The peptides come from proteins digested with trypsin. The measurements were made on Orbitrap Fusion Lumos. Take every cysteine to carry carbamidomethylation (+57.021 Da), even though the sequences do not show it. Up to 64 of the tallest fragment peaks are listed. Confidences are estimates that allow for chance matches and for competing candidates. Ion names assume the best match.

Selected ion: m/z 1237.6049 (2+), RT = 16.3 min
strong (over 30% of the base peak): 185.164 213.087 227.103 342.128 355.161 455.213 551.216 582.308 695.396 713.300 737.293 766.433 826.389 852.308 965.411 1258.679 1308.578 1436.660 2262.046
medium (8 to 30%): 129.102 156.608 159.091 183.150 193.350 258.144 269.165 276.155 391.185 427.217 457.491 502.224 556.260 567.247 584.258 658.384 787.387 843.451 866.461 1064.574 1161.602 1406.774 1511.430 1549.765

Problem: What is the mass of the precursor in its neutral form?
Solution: The neutral mass is 2473.195 Da, from (m/z − 1.00728) × 2.

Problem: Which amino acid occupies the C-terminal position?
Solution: Lysine, K.

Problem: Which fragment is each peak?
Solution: 276.16 is y2+; 391.19 is y3+; 551.22 is y4+; 737.29 is y5+; 852.31 is y6+; 965.41 is y7+; 1308.58 is y10+; 1436.66 is y11+; 1549.77 is y12+; 2262.05 is y18+; 129.10 is y1-H2O+; 258.14 is y2-H2O+; 185.16 is a2+; 342.13 is internal PDE; 455.21 is internal PDEI; 584.26 is internal PDEIE; 713.30 is internal PDEIEE; 159.09 is immonium W

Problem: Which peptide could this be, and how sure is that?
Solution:
1. IVPDEIEEIKETLIDWCDEK [99%]